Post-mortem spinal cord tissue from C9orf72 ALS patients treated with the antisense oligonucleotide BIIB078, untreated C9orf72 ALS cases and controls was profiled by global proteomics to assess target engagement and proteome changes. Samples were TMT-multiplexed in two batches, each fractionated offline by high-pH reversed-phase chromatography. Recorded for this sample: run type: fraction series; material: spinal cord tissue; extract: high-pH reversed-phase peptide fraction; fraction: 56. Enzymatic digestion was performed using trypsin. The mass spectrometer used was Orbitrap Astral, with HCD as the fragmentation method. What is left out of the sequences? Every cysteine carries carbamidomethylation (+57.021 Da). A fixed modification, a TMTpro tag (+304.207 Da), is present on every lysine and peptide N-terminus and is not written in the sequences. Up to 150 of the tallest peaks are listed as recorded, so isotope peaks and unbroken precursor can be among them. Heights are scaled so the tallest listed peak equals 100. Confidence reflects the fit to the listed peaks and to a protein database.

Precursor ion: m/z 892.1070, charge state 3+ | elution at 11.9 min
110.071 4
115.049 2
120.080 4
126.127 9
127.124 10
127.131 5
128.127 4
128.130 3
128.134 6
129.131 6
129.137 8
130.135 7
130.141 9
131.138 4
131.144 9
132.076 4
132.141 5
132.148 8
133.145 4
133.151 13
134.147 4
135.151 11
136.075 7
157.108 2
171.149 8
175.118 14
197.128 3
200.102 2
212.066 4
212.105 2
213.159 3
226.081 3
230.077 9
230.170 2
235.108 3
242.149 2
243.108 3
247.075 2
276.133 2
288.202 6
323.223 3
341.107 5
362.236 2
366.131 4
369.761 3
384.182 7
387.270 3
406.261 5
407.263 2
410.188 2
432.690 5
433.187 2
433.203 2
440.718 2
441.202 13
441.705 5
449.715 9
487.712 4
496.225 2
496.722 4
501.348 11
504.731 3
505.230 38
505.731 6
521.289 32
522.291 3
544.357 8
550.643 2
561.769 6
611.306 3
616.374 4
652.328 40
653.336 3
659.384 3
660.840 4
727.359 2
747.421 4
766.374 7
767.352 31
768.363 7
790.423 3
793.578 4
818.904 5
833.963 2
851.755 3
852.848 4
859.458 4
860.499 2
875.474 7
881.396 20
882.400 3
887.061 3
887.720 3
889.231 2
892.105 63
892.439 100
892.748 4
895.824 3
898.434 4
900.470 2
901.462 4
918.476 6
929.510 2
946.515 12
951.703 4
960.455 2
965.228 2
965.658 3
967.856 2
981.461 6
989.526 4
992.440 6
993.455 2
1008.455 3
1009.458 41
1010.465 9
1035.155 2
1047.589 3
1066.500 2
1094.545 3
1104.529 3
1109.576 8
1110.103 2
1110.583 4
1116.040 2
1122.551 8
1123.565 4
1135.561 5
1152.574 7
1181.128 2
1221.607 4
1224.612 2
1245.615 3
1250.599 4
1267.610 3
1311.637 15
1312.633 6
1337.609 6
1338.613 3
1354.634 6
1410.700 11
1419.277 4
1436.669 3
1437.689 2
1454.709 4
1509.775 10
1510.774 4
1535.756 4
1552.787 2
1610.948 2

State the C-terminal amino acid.
Arginine (R)

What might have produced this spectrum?
TDMDNQIVVSDYAQMDR[+0.9840]VLR
Estimated probability: 90%
Next best: none in contention

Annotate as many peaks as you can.
175.118 is y1; 288.202 is y2; 387.270 is y3; 544.357 is y4; 659.384 is y5; 790.423 is y6; 918.476 is y7; 989.526 is y8; 1152.574 is y9; 1267.610 is y10; 1354.634 is y11; 727.359 is y12^2; 1552.787 is y13; 406.261 is b1; 521.289 is b2; 652.328 is b3; 767.352 is b4; 881.396 is b5; 1009.458 is b6; 1122.551 is b7; 1221.607 is b8; 1250.599 is b19^2; 157.108 is y1-H2O; 900.470 is y7-H2O; 901.462 is y7-NH3; 1135.561 is y9-NH3; 1337.609 is y11-NH3; 1436.669 is y12-NH3; 1535.756 is y13-NH3; 992.440 is b6-NH3; 1104.529 is b7-H2O; 981.461 is a6; 1094.545 is a7; 892.105 is parent^3; 200.102 is internal AQ; 213.159 is internal IV; 230.077 is internal DN; 235.108 is internal YA; 242.149 is internal QI; 243.108 is internal NQ; 247.075 is internal DM; 366.131 is internal SDY; 136.075 is imm Y; 126.127 is tag reporter; 127.124 is tag reporter; 127.131 is tag reporter; 128.127 is tag reporter; 128.130 is tag reporter; 128.134 is tag reporter; 129.131 is tag reporter; 129.137 is tag reporter; 130.135 is tag reporter; 130.141 is tag reporter; 131.138 is tag reporter; 131.144 is tag reporter; 132.141 is tag reporter; 132.148 is tag reporter; 133.145 is tag reporter; 133.151 is tag reporter; 134.147 is tag reporter; 135.151 is tag reporter; 407.263 is b1 13C; 522.291 is b2 13C; 653.336 is b3 13C; 882.400 is b5 13C; 892.439 is parent^3 13C; 1010.465 is b6 13C; 1338.613 is y11-NH3 13C

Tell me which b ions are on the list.
b1, b2, b3, b4, b5, b6, b7, b8 and b19.

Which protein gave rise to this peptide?
T-complex protein 1 subunit delta (CCT4, P50991), residues 258 to 277.

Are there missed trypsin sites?
Count: 0.

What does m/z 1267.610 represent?
The signal at m/z 1267.610 corresponds to y10, namely the last 10 residues (DYAQMDRVLR), charge 1+.